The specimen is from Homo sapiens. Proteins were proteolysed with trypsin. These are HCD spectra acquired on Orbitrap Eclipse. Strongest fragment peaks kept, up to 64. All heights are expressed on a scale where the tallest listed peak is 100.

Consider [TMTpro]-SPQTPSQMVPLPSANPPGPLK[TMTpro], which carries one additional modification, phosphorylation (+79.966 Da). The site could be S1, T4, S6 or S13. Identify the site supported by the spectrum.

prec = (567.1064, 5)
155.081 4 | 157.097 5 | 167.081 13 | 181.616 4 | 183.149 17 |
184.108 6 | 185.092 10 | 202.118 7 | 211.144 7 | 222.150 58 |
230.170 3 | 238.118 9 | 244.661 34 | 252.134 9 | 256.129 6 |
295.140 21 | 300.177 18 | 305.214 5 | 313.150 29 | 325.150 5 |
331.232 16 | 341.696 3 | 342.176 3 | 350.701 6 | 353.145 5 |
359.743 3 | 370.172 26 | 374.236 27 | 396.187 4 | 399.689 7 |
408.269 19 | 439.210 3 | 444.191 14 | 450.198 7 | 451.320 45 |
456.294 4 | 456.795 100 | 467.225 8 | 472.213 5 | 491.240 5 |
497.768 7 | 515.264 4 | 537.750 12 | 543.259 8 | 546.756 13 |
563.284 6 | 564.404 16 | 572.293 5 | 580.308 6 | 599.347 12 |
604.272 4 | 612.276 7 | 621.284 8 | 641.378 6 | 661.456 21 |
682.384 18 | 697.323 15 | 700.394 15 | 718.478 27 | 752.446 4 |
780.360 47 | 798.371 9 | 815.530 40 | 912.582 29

Localized to S1: [TMTpro]-S[Phospho]PQTPSQMVPLPSANPPGPLK[TMTpro]. What is seen for b1 at 472.213 and b3 at 697.323 fits S1 and does not fit T4. A modification at S1 accounts for b1 at 472.213, b3 at 697.323 and b4 at 798.371, whereas one at S6 does not. The evidence from y10^2 at 641.378, b3 at 697.323 and b4 at 798.371 fits S1 and not S13.

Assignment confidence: 99%
Peaks accounted for: 451.320 [y1 +K[TMTpro]]; 564.404 [y2 +L]; 661.456 [y3 +P]; 331.232 [y3^2]; 718.478 [y4 +G]; 359.743 [y4^2]; 815.530 [y5 +P]; 408.269 [y5^2]; 912.582 [y6 +P]; 456.795 [y6^2]; 641.378 [y10^2]; 472.213 [b1 +[TMTpro]-S[Phospho]]; 697.323 [b3 +PQ]; 798.371 [b4 +T]; 599.347 [b3-98]; 700.394 [b4-98]; 780.360 [b4-18]; 155.081 [int PG]; 157.097 [int PS-28]; 167.081 [int PS-18]; 183.149 [int PL-28]; 185.092 [int PS]; 211.144 [int PL]; 238.118 [int PSA-18]; 252.134 [int PPG]; 256.129 [int PSA]; 295.140 [int PSQ-18]; 313.150 [int PSQ]; 370.172 [int PSAN]; 444.191 [int PSQM]; 467.225 [int PSANP]; 543.259 [int PSQMV]; 580.308 [int PLPSAN]; 305.214 [intact tag]